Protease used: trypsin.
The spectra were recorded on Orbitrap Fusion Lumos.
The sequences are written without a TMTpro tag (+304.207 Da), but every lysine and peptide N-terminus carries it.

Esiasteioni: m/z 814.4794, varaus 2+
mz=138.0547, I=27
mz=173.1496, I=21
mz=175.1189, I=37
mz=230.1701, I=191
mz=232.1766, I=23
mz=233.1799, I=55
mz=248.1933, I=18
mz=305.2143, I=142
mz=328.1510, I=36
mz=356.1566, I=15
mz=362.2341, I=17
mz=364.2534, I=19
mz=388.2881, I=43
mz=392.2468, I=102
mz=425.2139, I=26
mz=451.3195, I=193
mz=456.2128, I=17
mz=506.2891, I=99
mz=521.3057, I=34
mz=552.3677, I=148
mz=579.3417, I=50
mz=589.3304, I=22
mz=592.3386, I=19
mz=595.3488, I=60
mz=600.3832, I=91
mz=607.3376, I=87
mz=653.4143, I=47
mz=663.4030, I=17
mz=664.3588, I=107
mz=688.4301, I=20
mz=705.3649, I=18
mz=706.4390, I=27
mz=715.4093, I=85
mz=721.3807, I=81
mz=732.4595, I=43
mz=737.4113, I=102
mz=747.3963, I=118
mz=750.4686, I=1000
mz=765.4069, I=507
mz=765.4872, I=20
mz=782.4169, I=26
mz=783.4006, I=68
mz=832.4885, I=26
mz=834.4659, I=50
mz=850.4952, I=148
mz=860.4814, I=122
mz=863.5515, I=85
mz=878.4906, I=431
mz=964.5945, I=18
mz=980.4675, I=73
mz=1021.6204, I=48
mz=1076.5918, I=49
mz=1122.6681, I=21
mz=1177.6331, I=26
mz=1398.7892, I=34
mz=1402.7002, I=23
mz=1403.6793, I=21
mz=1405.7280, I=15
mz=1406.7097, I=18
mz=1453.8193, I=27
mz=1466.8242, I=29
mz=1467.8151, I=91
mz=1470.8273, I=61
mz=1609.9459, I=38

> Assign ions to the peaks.
y1 +K (451.3195) | y2 +T (552.3677) | y3 +T (653.4143) | y4 +P (750.4686) | y5 +I (863.5515) | y6 +T (964.5945) | y7 +G (1021.6204) | y8 +T (1122.6681) | b1 +S (392.2468) | b2 +N (506.2891) | b3 +T (607.3376) | b4 +G (664.3588) | b5 +T (765.4069) | b6 +I (878.4906) | b8 +PT (1076.5918) | b9 +T (1177.6331) | y4-H2O (732.4595) | b3-H2O (589.3304) | b5-H2O (747.3963) | b6-H2O (860.4814) | a1 (364.2534) | a3 (579.3417) | a5 (737.4113) | a6 (850.4952) | tag ion (305.2143)

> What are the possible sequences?
SNTGTIPTTK, probability 99%

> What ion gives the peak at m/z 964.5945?
At m/z 964.5945 the ion is y6, which denotes the last 6 residues (TIPTTK), charge 1+.

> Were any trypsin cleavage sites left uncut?
No missed sites.

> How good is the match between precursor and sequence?
The m/z calculates to 814.4792, so the error is +0.3 ppm.

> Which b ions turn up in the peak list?
b1, b2, b3, b4, b5, b6, b8 and b9.